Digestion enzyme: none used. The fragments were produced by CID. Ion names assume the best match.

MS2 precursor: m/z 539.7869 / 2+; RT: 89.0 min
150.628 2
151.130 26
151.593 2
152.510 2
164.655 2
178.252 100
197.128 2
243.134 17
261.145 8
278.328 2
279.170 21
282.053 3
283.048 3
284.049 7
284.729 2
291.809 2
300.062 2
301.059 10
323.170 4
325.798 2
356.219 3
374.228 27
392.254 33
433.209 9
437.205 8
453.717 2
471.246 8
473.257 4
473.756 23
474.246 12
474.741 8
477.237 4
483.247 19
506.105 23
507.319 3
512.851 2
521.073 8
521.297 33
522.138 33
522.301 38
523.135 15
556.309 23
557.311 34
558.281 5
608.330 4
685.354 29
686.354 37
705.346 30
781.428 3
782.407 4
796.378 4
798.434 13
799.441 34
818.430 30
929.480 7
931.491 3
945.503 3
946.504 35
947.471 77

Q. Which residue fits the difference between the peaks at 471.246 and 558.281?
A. Measured gap 87.035 versus residue mass 87.032: a match to serine (S).

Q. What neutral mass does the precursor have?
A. 1077.559 Da, where the mass equals 2 times (m/z − 1.00728).

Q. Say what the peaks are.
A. [(261.145, "y2"), (374.228, "y3"), (521.297, "y4"), (608.330, "y5"), (471.246, "b4"), (558.281, "b5"), (705.346, "b6"), (818.430, "b7"), (947.471, "b8"), (243.134, "y2-H2O"), (356.219, "y3-H2O"), (477.237, "int(ESFL)")]

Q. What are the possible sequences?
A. LLDESFLEL (99%)

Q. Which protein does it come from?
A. Probable ATP-dependent RNA helicase DDX28 (DDX28, Q9NUL7), residues 291 to 299.